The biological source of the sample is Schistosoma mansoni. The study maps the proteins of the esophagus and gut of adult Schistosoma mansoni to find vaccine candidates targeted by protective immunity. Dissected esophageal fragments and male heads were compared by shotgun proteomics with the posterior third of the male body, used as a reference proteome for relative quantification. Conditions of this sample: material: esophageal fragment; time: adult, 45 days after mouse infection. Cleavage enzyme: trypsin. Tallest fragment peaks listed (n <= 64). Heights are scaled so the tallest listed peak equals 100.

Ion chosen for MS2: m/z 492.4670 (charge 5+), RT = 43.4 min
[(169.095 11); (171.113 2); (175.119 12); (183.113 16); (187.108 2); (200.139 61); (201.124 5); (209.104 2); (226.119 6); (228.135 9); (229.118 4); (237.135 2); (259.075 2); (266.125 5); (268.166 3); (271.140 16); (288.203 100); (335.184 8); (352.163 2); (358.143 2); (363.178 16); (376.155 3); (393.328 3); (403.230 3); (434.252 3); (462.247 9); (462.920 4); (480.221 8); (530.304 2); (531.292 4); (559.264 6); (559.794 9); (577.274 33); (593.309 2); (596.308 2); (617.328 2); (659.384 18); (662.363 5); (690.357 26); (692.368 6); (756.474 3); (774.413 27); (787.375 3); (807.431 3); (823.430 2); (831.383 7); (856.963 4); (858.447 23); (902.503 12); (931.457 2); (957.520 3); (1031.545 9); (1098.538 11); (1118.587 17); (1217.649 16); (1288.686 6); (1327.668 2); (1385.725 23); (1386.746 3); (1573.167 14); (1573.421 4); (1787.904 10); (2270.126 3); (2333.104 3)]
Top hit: GVNLPGAHVDLPAVSEKDKQDLR
How sure: 99%
PTMs: none
Molecular formula: C106H176N32O35
Theoretical neutral mass: 2457.2976 Da
Precursor error: +0.4 ppm
Matched intensity: 67%
Protein's organism: Schistosoma mansoni
Stretches of unproven order: G1-N3, P5-A7, D10-P12
Explained peaks: 171.113 is internal AV | 175.119 is y(1) | 187.108 is internal VS | 200.139 is internal NL-CO | 201.124 is internal DL-CO | 209.104 is internal AH | 226.119 is internal PGA | 228.135 is internal NL | 229.118 is internal DL | 237.135 is internal HV | 266.125 is internal GAH | 268.166 is internal LPG | 271.140 is b(3) | 288.203 is y(2) | 352.163 is internal HVD | 363.178 is internal PGAH | 403.230 is y(3) | 462.247 is internal PGAHV | 531.292 is y(4) | 559.794 is y(9) 2+ | 577.274 is internal PGAHVD | 617.328 is y(16) 3+ | 659.384 is y(5) | 662.363 is b(14)-NH3 2+ | 692.368 is y(19) 3+ | 774.413 is y(6) | 807.431 is y(14) 2+ | 856.963 is y(15) 2+ | 902.503 is y(7) | 1031.545 is y(8) | 1118.587 is y(9) | 1217.649 is y(10) | 1288.686 is y(11)